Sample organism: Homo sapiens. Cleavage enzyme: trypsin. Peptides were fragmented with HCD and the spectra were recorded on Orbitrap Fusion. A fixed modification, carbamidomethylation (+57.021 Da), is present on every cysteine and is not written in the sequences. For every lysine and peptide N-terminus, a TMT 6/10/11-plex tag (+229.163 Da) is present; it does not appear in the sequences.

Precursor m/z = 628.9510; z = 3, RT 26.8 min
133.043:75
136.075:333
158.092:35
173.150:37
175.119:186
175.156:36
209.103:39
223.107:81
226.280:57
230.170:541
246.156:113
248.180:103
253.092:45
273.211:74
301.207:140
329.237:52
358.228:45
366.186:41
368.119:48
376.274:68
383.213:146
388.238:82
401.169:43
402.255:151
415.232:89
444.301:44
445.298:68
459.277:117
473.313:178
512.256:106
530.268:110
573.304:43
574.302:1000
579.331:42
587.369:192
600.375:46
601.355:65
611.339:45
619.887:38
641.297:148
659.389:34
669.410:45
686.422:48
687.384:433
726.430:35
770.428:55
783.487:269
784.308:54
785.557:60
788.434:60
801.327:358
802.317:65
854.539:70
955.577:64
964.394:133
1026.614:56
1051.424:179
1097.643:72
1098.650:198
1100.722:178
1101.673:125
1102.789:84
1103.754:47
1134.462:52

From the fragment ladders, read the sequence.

Charge 3+ and m/z 628.9510 put the neutral mass of the precursor at 1883.831 Da.

y series read C-terminus first; origin at water plus a proton (19.018):
y1 175.119: +156.101 = R
y2 246.156: +71.037 = A
y3 383.213: +137.057 = H
y4 512.256: +129.043 = E
y5 641.297: +129.041 = E
y6 801.327: +160.030 = C(+57.02)
y7 964.394: +163.067 = Y
y8 1051.424: +87.030 = S
MH+ exceeds the last y ion by 833.41, corresponding to residues not identified by this step

b series (read from the N-terminus; start 1.007, a proton):
b1 301.207: +300.200 = A with the terminal +229.16
b2 388.238: +87.031 = S
b3 459.277: +71.039 = A
b4 574.302: +115.025 = D
b5 687.384: +113.082 = L/I

b 687.384 plus y 1051.424 differs from the neutral mass plus two protons by 147.04 = M(+15.99)

The match is ASADLM[Oxidation]SYCEEHAR (calculated mass 1883.834 Da). The mass differences alone cannot distinguish L from I.

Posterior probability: 99%
Interpreted peaks:
* 133.043 = imm. C(cam)
* 136.075 = imm. Y
* 158.092 = y(1)-NH3
* 175.119 = y(1)
* 209.103 = HA internal
* 230.170 = whole tag
* 246.156 = y(2)
* 273.211 = a(1)
* 301.207 = b(1)
* 366.186 = y(3)-NH3
* 383.213 = y(3)
* 388.238 = b(2)
* 401.169 = y(6)²⁺
* 459.277 = b(3)
* 512.256 = y(4)
* 574.302 = b(4)
* 641.297 = y(5)
* 659.389 = a(5)
* 687.384 = b(5)
* 784.308 = y(6)-NH3
* 801.327 = y(6)
* 964.394 = y(7)
* 1051.424 = y(8)
* 1134.462 = y(9)-CH4SO